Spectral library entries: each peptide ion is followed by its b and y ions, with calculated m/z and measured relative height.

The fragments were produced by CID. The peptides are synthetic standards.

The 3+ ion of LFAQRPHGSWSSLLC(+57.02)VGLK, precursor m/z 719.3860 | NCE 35
260.20 5 y2
261.16 12 b2
317.22 5 y3
332.20 10 b3
345.20 4 y6^2
357.21 5 b6^2
401.75 4 y7^2
416.29 5 y4
425.74 13 b7^2
445.26 4 y8^2
454.25 5 b8^2
460.26 9 b4
497.76 12 b9^2
576.32 40 y5
581.82 14 y10^2
590.80 17 b10^2
616.36 25 b5
625.33 18 y11^2
634.32 40 b11^2
653.84 19 y12^2
689.40 29 y6
713.41 11 b6
722.37 2 y13^2
734.38 17 b13^2
770.90 23 y14^2
790.92 16 b14^2
802.49 21 y7
848.95 16 y15^2
850.47 19 b7
870.94 16 b15^2
889.52 30 y8
907.49 18 b8
912.98 19 y16^2
920.47 11 b16^2
948.50 72 y17^2
948.98 100 b17^2
976.55 26 y9
994.52 16 b9
1005.52 20 b18^2
1022.03 9 y18^2
1162.63 9 y10
1180.60 1 b10
1249.66 6 y11
1267.63 1 b11
1306.68 3 y12
1354.67 2 b12
1443.74 1 y13
1467.75 1 b13
1540.79 1 y14
1580.83 1 b14
1824.95 1 y16

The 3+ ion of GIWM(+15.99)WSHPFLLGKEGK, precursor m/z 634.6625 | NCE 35
204.13 2 y2
231.14 1 y4^2
316.19 1 y6^2
333.18 2 y3
357.19 5 b3
446.27 2 y8^2
461.27 2 y4
494.79 8 y9^2
504.23 10 b4
506.23 3 b8^2
518.29 6 y5
563.32 17 y10^2
606.84 28 y11^2
631.38 1 y6
690.31 8 b5
692.85 3 b11^2
699.88 34 y12^2
721.36 6 b12^2
744.46 7 y7
773.40 41 y13^2
777.34 6 b6
785.41 3 b13^2
849.93 7 b14^2
866.44 100 y14^2
878.44 4 b15^2
891.53 1 y8
914.40 3 b7
922.98 1 y15^2
988.58 4 y9
1011.45 1 b8
1125.64 1 y10
1158.52 1 b9
1212.67 1 y11
1271.60 1 b10
1384.69 1 b11
1398.75 1 y12
1441.71 1 b12

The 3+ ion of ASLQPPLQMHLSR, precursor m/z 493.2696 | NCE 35
159.08 1 b2
175.12 1 y1
188.12 1 y3^2
256.65 1 y4^2
262.15 1 y2
272.16 2 b3
322.17 1 y5^2
375.24 1 y3
386.20 1 y6^2
400.22 9 b4
442.74 1 y7^2
491.27 1 y8^2
497.27 1 b5
512.29 1 y4
539.79 100 y9^2
552.29 1 b10^2
603.82 9 y10^2
608.83 1 b11^2
643.33 1 y5
652.34 1 b12^2
660.37 2 y11^2
703.88 1 y12^2
707.41 1 b7
771.39 1 y6
835.47 1 b8
884.48 1 y7
966.51 1 b9
981.53 1 y8
1078.58 1 y9

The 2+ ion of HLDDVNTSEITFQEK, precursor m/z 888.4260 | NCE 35
251.15 7 b2
276.16 3 y2
366.18 6 b3
398.19 1 b7^2
404.21 4 y3
441.70 1 b8^2
481.20 24 b4
491.25 1 y8^2
506.22 3 b9^2
551.28 17 y4
562.76 4 b10^2
580.27 25 b5
598.79 1 y10^2
613.29 1 b11^2
648.33 1 y11^2
652.33 42 y5
694.32 16 b6
765.41 22 y6
795.36 13 b7
815.37 9 b14^2
819.90 8 y14^2
882.40 2 b8
894.46 7 y7
981.49 34 y8
1011.44 24 b9
1082.54 26 y9
1124.52 46 b10
1196.58 60 y10
1225.57 17 b11
1295.65 36 y11
1372.64 15 b12
1410.67 26 y12
1500.70 13 b13
1525.70 100 y13
1629.74 13 b14
1638.79 15 y14

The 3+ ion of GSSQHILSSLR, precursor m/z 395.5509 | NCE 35
144.61 1 y2^2
145.06 5 b2
175.12 1 y1
188.12 1 y3^2
231.64 2 y4^2
232.09 2 b3
249.11 1 b5^2
288.18 4 y5^2
288.20 4 y2
305.65 2 b6^2
344.72 8 y6^2
360.15 1 b4
362.19 22 b7^2
375.24 4 y3
405.71 1 b8^2
413.25 5 y7^2
449.22 1 b9^2
462.27 34 y4
477.28 7 y8^2
497.21 1 b5
505.77 1 b10^2
520.80 100 y9^2
564.31 1 y10^2
575.35 11 y5
610.29 1 b6
688.44 1 y6
723.38 1 b7
810.41 1 b8
825.49 1 y7

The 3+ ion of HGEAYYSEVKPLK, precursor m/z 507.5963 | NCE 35
147.11 3 y1
179.13 1 y3^2
195.09 5 b2
198.09 1 b4^2
243.18 1 y4^2
260.20 3 y2
279.62 1 b5^2
292.71 13 y5^2
324.13 4 b3
357.23 34 y6^2
357.25 34 y3
361.15 5 b6^2
395.17 23 b4
400.75 27 y7^2
404.67 4 b7^2
469.19 2 b8^2
482.28 22 y8^2
485.34 24 y4
518.72 1 b9^2
558.23 100 b5
563.81 4 y9^2
582.77 1 b10^2
584.41 39 y5
599.33 8 y10^2
631.30 17 b11^2
663.85 12 y11^2
687.84 31 b12^2
692.36 49 y12^2
713.46 27 y6
721.29 51 b6
800.49 51 y7
808.33 10 b7
937.37 20 b8
963.55 5 y8
1036.44 18 b9
1126.61 1 y9
1164.53 2 b10
1197.65 1 y10

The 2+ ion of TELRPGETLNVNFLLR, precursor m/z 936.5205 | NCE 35
288.20 1 y2
344.18 1 b3
401.29 1 y3
499.27 1 b9^2
500.28 6 b4
545.32 1 y9^2
548.36 2 y4
556.29 2 b10^2
597.34 1 b5
605.82 1 b11^2
638.36 1 y11^2
654.36 2 b6
662.40 3 y5
662.85 3 b12^2
686.88 2 y12^2
736.38 7 b13^2
761.47 2 y6
783.40 6 b7
821.48 100 y14^2
875.51 5 y7
884.45 5 b8
886.00 6 y15^2
988.59 2 y8
997.53 2 b9
1089.64 9 y9
1111.57 2 b10
1210.64 2 b11
1218.68 1 y10
1275.71 2 y11
1324.69 2 b12
1372.76 20 y12
1471.75 2 b13
1528.86 1 y13
1584.84 1 b14
1697.92 4 b15

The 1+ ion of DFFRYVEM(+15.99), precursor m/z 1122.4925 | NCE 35
394.16 1 y3
410.17 1 b3
557.23 1 y4
566.27 11 b4
713.33 2 y5
729.34 4 b5
828.40 7 b6
860.40 4 y6
957.45 100 b7
1007.47 71 y7

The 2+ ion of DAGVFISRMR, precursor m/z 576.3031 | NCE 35
175.12 2 y1
187.07 2 b2
244.09 4 b3
306.16 1 y2
331.69 1 y5^2
343.16 2 b4
405.23 3 y6^2
454.76 4 y7^2
462.26 8 y3
483.27 7 y8^2
489.25 2 b9^2
490.23 2 b5
518.79 100 y9^2
549.29 7 y4
603.31 1 b6
662.38 3 y5
690.35 1 b7
809.45 3 y6
846.45 2 b8
908.51 1 y7
965.53 1 y8
977.49 4 b9
1036.57 1 y9